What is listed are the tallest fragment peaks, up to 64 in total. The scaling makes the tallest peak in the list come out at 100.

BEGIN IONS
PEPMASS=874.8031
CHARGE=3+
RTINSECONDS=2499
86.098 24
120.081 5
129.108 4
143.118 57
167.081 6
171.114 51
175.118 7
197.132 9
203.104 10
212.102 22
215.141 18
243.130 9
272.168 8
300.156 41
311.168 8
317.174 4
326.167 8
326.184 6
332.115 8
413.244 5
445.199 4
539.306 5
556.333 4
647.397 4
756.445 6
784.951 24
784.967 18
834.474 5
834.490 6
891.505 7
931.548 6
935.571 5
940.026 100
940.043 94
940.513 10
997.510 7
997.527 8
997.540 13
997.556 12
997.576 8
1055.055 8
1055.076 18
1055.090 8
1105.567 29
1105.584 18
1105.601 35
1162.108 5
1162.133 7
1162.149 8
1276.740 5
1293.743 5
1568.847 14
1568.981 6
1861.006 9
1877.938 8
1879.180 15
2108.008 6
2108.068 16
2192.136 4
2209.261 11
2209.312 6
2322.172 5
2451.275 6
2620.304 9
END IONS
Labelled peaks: 175.118 y1 +R | 272.168 y2 +P | 556.333 y5 +GAR | 647.397 y13²⁺ | 756.445 y15²⁺ +FA | 784.951 y16²⁺ +G | 834.490 y17²⁺ +V | 891.505 y18²⁺ +N | 940.043 y19²⁺ +P | 997.556 y20²⁺ +D | 1055.055 y21²⁺ +D | 1105.584 y22²⁺ +T | 1162.133 y23²⁺ +I | 171.114 b2 +GI | 300.156 b3 +E | 413.244 b4 +I | 539.306 y5-NH3 | 935.571 y9-NH3 | 1276.740 y13-NH3 | 2192.136 y22-H2O | 143.118 a2 | 212.102 int PN | 215.141 int IT | 86.098 L/I immonium | 120.081 F immonium
Putative peptide: GIEITDDPNVGFAGANVALLVGARPR [99%]
Monoisotopic mass: 2621.3925 Da
Backbone bonds with an ion: 14 of 25
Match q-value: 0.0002
Protein match: Malate dehydrogenase (mdh, A0ABM9GRL2)

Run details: Origin (species): Streptomyces globisporus. Experimental condition: material: mycelium; setting: rhizosphere isolate of wild medicinal plants; medium: ISP-4 broth; time: 3 days growth; extract: intracellular proteins, tryptic digest. Cleaved with trypsin. MS instrument: TripleTOF 5600.